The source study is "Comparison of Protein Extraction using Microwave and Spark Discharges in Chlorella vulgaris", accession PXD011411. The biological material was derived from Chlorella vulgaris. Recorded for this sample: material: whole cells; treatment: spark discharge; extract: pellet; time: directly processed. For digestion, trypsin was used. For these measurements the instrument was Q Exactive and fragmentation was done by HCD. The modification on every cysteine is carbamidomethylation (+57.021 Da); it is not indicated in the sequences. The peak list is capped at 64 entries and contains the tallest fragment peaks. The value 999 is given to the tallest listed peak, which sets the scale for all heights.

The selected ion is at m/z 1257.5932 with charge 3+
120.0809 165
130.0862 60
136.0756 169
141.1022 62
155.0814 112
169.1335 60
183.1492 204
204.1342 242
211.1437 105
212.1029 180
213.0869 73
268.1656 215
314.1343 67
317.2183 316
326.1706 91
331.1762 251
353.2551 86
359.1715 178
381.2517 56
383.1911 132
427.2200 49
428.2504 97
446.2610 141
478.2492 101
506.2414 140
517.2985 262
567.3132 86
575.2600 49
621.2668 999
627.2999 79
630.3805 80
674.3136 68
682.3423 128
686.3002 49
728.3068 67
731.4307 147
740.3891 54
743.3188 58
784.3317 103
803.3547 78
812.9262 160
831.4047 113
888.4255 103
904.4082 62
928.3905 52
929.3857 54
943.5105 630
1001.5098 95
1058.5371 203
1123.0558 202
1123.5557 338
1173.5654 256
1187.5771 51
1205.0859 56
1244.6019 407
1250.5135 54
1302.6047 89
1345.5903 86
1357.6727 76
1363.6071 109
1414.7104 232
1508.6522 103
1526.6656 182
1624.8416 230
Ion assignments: no ion series assigned
Possible peptides: unassigned
Precursor neutral mass: 3769.758 Da